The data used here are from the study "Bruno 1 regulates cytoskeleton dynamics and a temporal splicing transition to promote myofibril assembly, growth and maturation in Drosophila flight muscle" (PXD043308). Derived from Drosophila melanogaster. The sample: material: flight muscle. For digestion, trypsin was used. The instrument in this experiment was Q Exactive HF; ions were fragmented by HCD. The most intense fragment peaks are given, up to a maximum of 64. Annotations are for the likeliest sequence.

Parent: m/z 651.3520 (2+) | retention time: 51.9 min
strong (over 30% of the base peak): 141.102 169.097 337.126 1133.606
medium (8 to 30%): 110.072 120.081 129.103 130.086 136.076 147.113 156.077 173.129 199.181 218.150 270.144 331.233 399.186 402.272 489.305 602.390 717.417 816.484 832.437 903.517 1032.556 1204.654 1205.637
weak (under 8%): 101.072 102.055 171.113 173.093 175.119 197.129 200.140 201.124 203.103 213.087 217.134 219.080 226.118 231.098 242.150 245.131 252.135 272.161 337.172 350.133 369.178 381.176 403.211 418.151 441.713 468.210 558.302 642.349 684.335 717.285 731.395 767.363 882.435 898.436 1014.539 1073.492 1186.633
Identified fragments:
y(1) +K 147.113
y(2) +A 218.150
y(3) +I 331.233
y(4) +A 402.272
y(5) +S 489.305
y(6) +L 602.390
y(7) +D 717.417
y(8) +V 816.484
y(9) +S 903.517
y(10) +E 1032.556
y(11) +T 1133.606
y(12) +A 1204.654
b(2) +PA 169.097
b(3) +T 270.144
b(4) +E 399.186
y(1)-H2O 129.103
y(1)-NH3 130.086
y(2)-H2O 200.140
y(2)-NH3 201.124
y(10)-H2O 1014.539
y(11)-H2O++ 558.302
y(12)-H2O 1186.633
b(3)-H2O 252.135
b(4)-H2O 381.176
b(5)-H2O 468.210
a(2) 141.102
a(3) 242.150
parent-H2O++ 642.349
internal-AT 173.093
internal-TE-CO 203.103
internal-TE-H2O 213.087
internal-TE 231.098
internal-LSA 272.161
immonium E 102.055
Rank 1: PATESVDLSAIAK (confidence 99%)
Theoretical neutral mass: 1300.6874 Da; Backbone bonds with an ion: 12 of 12; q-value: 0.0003; From protein: Large ribosomal subunit protein bL21m (mRpL21, Q9VVX4); Observed mass: 1300.689 Da; Order not fixed by the main ion series: none